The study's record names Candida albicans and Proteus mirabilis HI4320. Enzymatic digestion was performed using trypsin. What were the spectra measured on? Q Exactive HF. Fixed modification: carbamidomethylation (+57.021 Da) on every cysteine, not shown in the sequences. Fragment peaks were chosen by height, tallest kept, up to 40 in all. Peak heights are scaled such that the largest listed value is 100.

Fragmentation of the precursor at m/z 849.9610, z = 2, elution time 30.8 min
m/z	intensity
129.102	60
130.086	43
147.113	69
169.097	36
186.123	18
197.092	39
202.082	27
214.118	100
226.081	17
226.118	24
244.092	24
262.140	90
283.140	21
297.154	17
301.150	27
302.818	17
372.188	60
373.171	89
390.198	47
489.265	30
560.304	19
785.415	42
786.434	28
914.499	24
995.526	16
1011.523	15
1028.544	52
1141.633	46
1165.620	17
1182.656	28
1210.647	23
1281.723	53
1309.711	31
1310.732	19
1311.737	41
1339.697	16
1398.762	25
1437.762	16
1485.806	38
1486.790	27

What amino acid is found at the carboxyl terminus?
Lysine (K)

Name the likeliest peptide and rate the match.
VNSSGLLSRPQAVQDK
How sure: firm

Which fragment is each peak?
y(1)-H2O: 129.10
y(1)-NH3: 130.09
y(1): 147.11
a(2): 186.12
b(2)-NH3: 197.09
internal-NS: 202.08
b(2): 214.12
internal-PQ: 226.12
internal-QD: 244.09
y(2): 262.14
b(3)-H2O: 283.14
internal-PQA: 297.15
b(3): 301.15
y(3)-H2O: 372.19
y(3)-NH3: 373.17
y(3): 390.20
y(4): 489.27
y(5): 560.30
y(7): 785.42
b(9): 914.50
y(9)-NH3: 1011.52
y(9): 1028.54
y(10): 1141.63
a(12): 1182.66
b(12): 1210.65
a(13): 1281.72
b(13): 1309.71
y(12): 1311.74
y(13): 1398.76
y(14): 1485.81

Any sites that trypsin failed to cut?
Missed sites: 0.